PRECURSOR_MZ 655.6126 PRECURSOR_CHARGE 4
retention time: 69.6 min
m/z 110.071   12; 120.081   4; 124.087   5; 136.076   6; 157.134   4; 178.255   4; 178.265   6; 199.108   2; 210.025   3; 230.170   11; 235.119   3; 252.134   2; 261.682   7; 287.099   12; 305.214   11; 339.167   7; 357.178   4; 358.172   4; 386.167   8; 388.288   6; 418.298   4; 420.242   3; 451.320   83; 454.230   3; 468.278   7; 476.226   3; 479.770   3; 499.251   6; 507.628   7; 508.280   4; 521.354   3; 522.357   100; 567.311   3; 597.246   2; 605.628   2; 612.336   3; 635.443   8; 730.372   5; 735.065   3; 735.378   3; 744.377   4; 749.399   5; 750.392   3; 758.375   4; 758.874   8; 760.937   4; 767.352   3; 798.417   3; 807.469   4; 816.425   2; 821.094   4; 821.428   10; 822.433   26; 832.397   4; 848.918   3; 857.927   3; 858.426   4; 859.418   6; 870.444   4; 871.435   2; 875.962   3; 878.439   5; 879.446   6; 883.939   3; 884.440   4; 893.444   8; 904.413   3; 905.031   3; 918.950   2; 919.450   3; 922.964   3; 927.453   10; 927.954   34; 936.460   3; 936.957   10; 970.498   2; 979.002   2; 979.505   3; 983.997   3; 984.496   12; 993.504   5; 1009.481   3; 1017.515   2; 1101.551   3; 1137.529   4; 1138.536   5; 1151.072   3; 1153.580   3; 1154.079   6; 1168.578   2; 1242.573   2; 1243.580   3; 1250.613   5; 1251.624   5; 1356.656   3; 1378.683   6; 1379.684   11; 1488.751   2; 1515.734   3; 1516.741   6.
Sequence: DGNVLLHEMQIQHPTASLIAK(tmtpro), moderate, 70%; or DGNVLLHEMQIQHPTASIIAK(tmtpro), very low, 30%
Fragment ions (first sequence): 110.071 = imm H | 199.108 = int(PT) | 235.119 = int(HP) | 261.682 = y2++ | 287.099 = b3+ | 305.214 = intact tag | 357.178 = int(PTAS) | 358.172 = a4+ | 386.167 = b4+ | 451.320 = y1+ | 499.251 = b5+ | 522.357 = y2+ | 612.336 = b6+ | 635.443 = y3+ | 749.399 = b7+ | 758.375 = b13++ | 848.918 = b15-NH3++ | 878.439 = b8+ | 883.939 = b16-H2O++ | 884.440 = b16-H2O++ iso1 | 927.453 = b17-H2O++ | 927.954 = b17-NH3++ | 936.460 = b17++ | 983.997 = b18-H2O++ | 984.496 = b18-NH3++ | 1009.481 = b9+ | 1137.529 = b10+ | 1138.536 = b10+ iso1 | 1250.613 = b11+ | 1251.624 = b11+ iso1 | 1378.683 = b12+ | 1515.734 = b13+ | 1516.741 = b13+ iso1

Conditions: Sample source (organism): Mus musculus. The sample: material: heart. The enzyme used for digestion was trypsin. Instrument = Orbitrap Fusion Lumos; fragmentation = HCD.